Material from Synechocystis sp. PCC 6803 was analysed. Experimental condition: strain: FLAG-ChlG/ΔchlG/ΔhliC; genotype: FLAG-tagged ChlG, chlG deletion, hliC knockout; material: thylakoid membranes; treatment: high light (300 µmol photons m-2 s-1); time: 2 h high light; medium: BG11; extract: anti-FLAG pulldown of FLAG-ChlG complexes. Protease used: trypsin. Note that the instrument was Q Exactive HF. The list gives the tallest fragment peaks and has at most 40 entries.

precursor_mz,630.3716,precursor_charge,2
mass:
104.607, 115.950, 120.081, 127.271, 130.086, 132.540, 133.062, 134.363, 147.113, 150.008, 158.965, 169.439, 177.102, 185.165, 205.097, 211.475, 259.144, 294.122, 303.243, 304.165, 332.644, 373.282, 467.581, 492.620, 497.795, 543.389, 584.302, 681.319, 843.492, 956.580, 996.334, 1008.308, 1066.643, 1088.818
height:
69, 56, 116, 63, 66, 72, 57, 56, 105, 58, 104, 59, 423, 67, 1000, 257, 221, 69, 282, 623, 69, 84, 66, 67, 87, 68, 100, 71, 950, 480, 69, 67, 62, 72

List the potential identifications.
GFVLGQDGILLK
ID confidence: near certain, 99%

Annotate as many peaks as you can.
immonium F 120.081 | y1-NH3 130.086 | y1 147.113 | a2 177.102 | b2 205.097 | b3 304.165 | y3 373.282 | y5 543.389 | y8 843.492 | y9 956.580

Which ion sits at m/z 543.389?
At m/z 543.389 the ion is y5, which denotes the last 5 residues (GILLK), charge 1+.

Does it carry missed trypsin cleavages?
Missed cleavages: none.

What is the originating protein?
Photosystem II assembly lipoprotein Ycf48 (ycf48, P73069), residues 320 to 331.